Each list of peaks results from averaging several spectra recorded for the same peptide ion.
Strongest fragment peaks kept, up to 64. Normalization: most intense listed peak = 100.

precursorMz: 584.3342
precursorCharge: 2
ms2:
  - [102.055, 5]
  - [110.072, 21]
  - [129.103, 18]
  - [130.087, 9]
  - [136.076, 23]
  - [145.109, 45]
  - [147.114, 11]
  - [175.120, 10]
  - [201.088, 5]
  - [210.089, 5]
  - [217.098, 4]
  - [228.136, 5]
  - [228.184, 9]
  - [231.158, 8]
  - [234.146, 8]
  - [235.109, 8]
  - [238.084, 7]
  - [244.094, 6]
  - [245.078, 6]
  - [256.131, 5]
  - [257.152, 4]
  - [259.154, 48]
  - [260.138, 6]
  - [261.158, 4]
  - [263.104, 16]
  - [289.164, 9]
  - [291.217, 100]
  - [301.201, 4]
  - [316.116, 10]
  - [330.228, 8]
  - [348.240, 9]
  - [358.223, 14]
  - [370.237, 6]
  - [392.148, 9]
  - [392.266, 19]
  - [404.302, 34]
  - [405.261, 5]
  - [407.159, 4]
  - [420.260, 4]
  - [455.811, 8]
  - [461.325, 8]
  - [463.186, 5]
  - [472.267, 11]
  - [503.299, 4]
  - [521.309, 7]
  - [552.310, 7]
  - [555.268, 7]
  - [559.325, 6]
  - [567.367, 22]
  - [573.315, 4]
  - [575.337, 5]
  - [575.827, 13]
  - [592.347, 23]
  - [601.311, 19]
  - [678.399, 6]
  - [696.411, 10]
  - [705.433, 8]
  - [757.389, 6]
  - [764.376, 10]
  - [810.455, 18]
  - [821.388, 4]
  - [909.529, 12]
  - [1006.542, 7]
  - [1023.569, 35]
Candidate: [iTRAQ4plex]-NVNEYLK[iTRAQ4plex]
Assignment confidence: 0.99
Modified residues: an iTRAQ 4-plex tag on the N-terminus and an iTRAQ 4-plex tag on K7
Molecular formula: C47[13C]6H86N12[15N]2O15
Calculated mass: 1166.6539 Da
Assigned peaks: 102.06 is immonium E | 136.08 is immonium Y | 145.11 is tag ion | 231.16 is a1 | 244.09 is int NE | 259.15 is b1 | 291.22 is y1 | 330.23 is a2 | 358.22 is b2 | 404.30 is y2 | 407.16 is int NEY | 472.27 is b3 | 567.37 is y3 | 573.32 is a4 | 575.34 is precursor-H2O++ | 575.83 is precursor-NH3++ | 601.31 is b4 | 678.40 is y4-H2O | 696.41 is y4 | 764.38 is b5 | 810.46 is y5 | 909.53 is y6

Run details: Source species: Plasmodium falciparum. Fragmentation by HCD.